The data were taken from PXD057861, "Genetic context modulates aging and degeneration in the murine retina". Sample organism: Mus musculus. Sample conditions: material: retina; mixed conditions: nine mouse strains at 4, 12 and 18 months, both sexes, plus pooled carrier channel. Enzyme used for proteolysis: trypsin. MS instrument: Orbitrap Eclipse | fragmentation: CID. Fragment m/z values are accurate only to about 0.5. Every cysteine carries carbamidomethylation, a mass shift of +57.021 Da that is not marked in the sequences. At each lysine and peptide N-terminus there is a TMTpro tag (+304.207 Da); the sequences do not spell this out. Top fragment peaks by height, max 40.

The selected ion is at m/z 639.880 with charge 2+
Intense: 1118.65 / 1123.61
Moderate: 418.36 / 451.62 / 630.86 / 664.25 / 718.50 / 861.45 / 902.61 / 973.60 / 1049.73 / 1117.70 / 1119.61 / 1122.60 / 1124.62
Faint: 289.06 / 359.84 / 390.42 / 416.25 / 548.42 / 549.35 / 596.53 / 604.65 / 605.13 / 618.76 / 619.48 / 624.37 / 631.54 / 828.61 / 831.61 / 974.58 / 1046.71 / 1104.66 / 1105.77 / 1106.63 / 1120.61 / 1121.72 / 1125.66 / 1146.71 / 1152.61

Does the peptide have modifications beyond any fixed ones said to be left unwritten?
Nope.

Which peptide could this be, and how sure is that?
LSNVLAAMR [99%]

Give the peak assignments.
390.42 -> a1, 418.36 -> b1, 619.48 -> b3, 630.86 -> precursor-H2O^2, 718.50 -> b4, 831.61 -> b5, 861.45 -> y8, 902.61 -> b6, 973.60 -> b7, 974.58 -> b7 iso1, 1104.66 -> b8, 1105.77 -> b8 iso1

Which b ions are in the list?
b1, b3, b4, b5, b6, b7 and b8.

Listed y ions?
y8.

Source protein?
Large ribosomal subunit protein eL36 (Rpl36, P47964), residues 90 to 98.